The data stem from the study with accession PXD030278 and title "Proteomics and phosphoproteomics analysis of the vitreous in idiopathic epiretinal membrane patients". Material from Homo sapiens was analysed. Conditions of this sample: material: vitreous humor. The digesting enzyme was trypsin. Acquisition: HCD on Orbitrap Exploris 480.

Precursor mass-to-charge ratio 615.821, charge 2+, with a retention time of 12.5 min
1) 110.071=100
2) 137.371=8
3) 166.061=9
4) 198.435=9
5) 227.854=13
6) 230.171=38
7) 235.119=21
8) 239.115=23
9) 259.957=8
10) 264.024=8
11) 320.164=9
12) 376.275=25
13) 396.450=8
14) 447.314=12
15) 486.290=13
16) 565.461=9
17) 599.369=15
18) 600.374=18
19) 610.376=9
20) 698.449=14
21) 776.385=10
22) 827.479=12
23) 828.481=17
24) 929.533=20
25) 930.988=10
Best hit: (tmt)-QQLVETHM(ox)
Match confidence: 75%
Other possibilities: (tmt)-QQLVETH(ox)M (prob. 20%)
Localization is not certain.
Protein: Amyloid-beta precursor protein (APP, P05067)
Taxon: Homo sapiens
Measured neutral mass: 1229.627 Da
Ion assignments for the first candidate:
110.071	immonium H
230.171	cleaved tag
239.115	y2-CH4SO
486.290	b2
599.369	b3
698.449	b4
827.479	b5